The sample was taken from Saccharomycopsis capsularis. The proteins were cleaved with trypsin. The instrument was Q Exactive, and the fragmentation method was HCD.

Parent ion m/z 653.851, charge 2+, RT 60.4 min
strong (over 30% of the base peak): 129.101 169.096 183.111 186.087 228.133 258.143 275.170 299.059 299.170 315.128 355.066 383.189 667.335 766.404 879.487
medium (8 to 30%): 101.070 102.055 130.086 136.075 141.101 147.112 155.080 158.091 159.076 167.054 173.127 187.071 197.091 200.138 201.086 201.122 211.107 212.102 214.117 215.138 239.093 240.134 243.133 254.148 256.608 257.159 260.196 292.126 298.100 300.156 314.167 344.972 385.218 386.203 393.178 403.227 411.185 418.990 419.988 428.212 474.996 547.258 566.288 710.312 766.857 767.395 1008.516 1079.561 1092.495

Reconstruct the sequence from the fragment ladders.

The precursor m/z of 653.851 at charge 2+ translates to a neutral mass of 1305.687 Da.

y ions: C-terminus first, starting mass water plus a proton (19.018):
y1 147.112: +128.094 = K
y2 275.170: +128.058 = Q
y3 403.227: +128.057 = Q
y4 566.288: +163.061 = Y
y5 667.335: +101.047 = T
y6 766.404: +99.069 = V
y7 879.487: +113.083 = L/I
y9 1079.561: +200.074 = a gap that fits A + E (order open)
Between the last y ion and the whole peptide (MH+): 227.13 = a gap that fits A + R, or L/I + N, or Q + V (order open)

Stepping through the b ions from the N-terminus, beginning from a proton (1.007):
b2 228.133: +227.126 = a gap that fits A + R, or L/I + N, or Q + V (order open)
b3 299.170: +71.037 = A
b4 428.212: +129.042 = E

So far the sequence reads [227.126 Da]AELVTYQQK, with masses in place of the unread parts. Each L may be isoleucine.

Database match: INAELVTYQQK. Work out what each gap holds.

- IN: calculated 227.127, observed 227.126
Whole peptide: calculated 1305.693 Da, measured 1305.687.

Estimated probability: 99%
Identified fragments: 101.070 imm(Q), 102.055 imm(E), 129.101 y1-H2O, 130.086 y1-NH3, 136.075 imm(Y), 147.112 y1, 158.091 int. NA-CO, 173.127 int. VT-CO, 183.111 int. VT-H2O, 186.087 int. NA, 200.138 a2, 201.086 int. AE, 201.122 int. VT, 211.107 b2-NH3, 215.138 int. EL-CO, 228.133 b2, 243.133 int. EL, 257.159 y2-H2O, 258.143 y2-NH3, 275.170 y2, 292.126 int. YQ, 299.170 b3, 314.167 int. AEL, 315.128 int. NAE, 385.218 y3-H2O, 386.203 y3-NH3, 403.227 y3, 411.185 b4-NH3, 428.212 b4, 566.288 y4, 667.335 y5, 766.404 y6, 879.487 y7, 1079.561 y9